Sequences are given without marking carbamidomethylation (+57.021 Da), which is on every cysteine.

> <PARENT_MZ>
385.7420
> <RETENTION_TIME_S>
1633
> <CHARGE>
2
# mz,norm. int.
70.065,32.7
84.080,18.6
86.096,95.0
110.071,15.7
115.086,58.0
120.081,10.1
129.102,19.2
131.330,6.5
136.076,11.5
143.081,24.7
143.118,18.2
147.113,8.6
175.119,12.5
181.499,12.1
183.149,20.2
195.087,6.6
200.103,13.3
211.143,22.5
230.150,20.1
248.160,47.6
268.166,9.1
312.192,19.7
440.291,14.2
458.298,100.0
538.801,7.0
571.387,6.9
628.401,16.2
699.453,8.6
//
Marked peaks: y1 +K 147.11 | y2 +T 248.16 | y4 +PL 458.30 | y5 +I 571.39 | y6 +G 628.40 | b2 +AA 143.08 | b3 +G 200.10 | y1-H2O 129.10 | y2-H2O 230.15 | y4-H2O 440.29 | a2 115.09 | internal-IP-CO 183.15 | internal-IP 211.14 | internal-GIP 268.17 | internal-PLT 312.19 | imm(P) 70.07 | imm(K-NH3) 84.08 | imm(L/I) 86.10
Top hit: AAGIPLTK [99%]
Modifications: none | Chemical formula: C35H63N9O10 | Mass error: -0.4 ppm | Backbone bonds with an ion: 5 of 7 | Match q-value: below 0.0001 | Taxon: Toxoplasma gondii | Neutral mass: 769.469 Da

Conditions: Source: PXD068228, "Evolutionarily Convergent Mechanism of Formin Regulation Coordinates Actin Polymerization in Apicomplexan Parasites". The sample derives from Toxoplasma gondii ME49. Recorded for this sample: strain: ME49; extract: in-gel tryptic digest. The sample was digested using trypsin. The mass spectrometer was Orbitrap Eclipse.